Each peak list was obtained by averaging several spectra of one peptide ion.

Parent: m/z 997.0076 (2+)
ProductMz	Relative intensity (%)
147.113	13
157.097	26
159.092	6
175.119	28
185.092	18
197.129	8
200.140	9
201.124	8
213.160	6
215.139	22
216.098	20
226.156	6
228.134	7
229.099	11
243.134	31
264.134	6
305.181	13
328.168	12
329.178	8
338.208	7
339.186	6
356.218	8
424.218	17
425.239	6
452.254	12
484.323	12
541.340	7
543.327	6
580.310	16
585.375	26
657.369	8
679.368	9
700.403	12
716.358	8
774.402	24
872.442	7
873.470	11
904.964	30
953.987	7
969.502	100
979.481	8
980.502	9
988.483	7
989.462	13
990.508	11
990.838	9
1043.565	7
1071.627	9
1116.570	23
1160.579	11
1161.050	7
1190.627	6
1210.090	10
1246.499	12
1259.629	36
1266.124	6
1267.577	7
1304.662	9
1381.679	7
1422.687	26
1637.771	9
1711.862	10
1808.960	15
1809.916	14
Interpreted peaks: 904.964 is y15(2+), 175.119 is y1, 157.097 is a2, 774.402 is y6, 185.092 is b2, 1808.960 is y15, 873.470 is y7, 1711.862 is y14, 1304.662 is y11, 1043.565 is y9, 988.483 is p-NH3(2+), 264.134 is b3-H2O, 1190.627 is y10
Candidates, best first:
- SPPPFYNFAVVPHVHER, confident
Modified residues: none
Elemental formula: C95H133N25O23
Bonds covered: 8 of 16
From protein: Cytochrome bo(3) ubiquinol oxidase subunit 1 (cyoB, P0ABI8)
Order taken from the database: S1-P2, P4-Y6, A9-V10, P12-E16

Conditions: The biological source of the sample is Escherichia coli. The data were collected using HCD fragmentation.